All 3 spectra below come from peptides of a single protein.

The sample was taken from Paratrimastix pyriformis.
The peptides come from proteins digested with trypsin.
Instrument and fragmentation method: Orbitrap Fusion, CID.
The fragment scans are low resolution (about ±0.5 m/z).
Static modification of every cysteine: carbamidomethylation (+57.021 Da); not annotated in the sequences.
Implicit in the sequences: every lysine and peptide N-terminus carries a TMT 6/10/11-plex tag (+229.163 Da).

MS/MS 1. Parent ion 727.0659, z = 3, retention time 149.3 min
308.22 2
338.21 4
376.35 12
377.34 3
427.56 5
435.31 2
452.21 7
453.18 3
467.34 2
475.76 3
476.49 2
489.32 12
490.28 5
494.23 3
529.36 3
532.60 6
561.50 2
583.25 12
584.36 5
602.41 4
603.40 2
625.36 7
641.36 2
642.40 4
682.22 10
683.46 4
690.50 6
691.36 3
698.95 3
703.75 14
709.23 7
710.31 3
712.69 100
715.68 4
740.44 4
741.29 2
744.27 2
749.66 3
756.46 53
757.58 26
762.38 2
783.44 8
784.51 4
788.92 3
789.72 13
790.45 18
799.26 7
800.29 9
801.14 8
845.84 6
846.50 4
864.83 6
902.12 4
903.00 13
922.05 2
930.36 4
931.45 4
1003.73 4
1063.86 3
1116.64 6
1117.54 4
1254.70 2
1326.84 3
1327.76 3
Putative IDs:
* VLSLNPPIGEFTVMNYR (99%)
Peak annotations: 338.21 (y2); 452.21 (y3); 583.25 (y4); 682.22 (y5); 783.44 (y6); 930.36 (y7); 1116.64 (y9); 712.69 (y12^2); 529.36 (b3); 642.40 (b4); 756.46 (b5); 698.95 (b11^2); 740.44 (b12-H2O^2); 703.75 (y12-NH3^2 or y12-H2O^2); 790.45 (b13-H2O^2 or b13-NH3^2); 453.18 (y3+i); 584.36 (y4+i); 757.58 (b5+i); 784.51 (y6+i); 1117.54 (y9+i)

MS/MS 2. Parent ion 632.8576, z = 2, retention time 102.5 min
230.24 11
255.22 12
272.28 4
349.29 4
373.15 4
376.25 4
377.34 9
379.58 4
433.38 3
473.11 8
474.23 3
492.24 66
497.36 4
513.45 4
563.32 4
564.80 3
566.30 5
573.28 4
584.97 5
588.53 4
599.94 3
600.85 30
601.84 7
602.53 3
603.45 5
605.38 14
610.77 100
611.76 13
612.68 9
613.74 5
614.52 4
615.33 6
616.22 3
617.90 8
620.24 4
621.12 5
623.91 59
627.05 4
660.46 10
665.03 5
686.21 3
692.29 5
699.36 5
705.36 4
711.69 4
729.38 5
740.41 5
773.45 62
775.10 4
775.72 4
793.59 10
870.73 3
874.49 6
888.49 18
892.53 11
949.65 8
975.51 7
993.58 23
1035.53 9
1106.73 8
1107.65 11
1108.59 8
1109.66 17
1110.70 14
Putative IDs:
* FDLSTVTPR (99%)
Peak annotations: 272.28 (y2); 373.15 (y3); 573.28 (y5); 660.46 (y6); 773.45 (y7); 888.49 (y8); 377.34 (b1); 492.24 (b2); 605.38 (b3); 692.29 (b4); 793.59 (b5); 892.53 (b6); 993.58 (b7); 255.22 (y2-NH3); 874.49 (b6-H2O); 975.51 (b7-H2O); 349.29 (a1); 623.91 (prec-H2O^2)

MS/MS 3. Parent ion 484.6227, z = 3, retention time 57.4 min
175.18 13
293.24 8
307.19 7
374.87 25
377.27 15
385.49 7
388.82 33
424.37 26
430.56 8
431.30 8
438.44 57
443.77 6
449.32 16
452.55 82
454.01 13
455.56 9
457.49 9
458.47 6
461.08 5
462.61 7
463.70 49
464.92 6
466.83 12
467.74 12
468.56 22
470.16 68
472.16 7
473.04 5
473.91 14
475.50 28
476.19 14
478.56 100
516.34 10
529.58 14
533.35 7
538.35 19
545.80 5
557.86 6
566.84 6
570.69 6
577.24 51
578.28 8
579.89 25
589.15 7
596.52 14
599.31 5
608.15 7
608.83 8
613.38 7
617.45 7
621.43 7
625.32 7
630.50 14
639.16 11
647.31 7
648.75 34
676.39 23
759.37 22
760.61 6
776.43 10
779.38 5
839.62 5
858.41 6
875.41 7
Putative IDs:
* RGGLYVVTTTR (99%)
Peak annotations: 175.18 (y1); 377.27 (y3); 577.24 (y5); 676.39 (y6); 839.62 (y7); 613.38 (b4); 776.43 (b5); 388.82 (b5^2); 438.44 (b6^2); 538.35 (b8^2); 529.58 (b8-H2O^2); 579.89 (b9-H2O^2); 630.50 (b10-H2O^2); 578.28 (y5+i)

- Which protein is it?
  Adaptor protein complex 4 (AP-4) (PAPYR_5907, A0ABQ8UJF9).

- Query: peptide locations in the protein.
  FDLSTVTPR (45-53), RGGLYVVTTTR (857-867), VLSLNPPIGEFTVMNYR (1062-1078).

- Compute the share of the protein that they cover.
  37 of the 1212 residues, or 3%.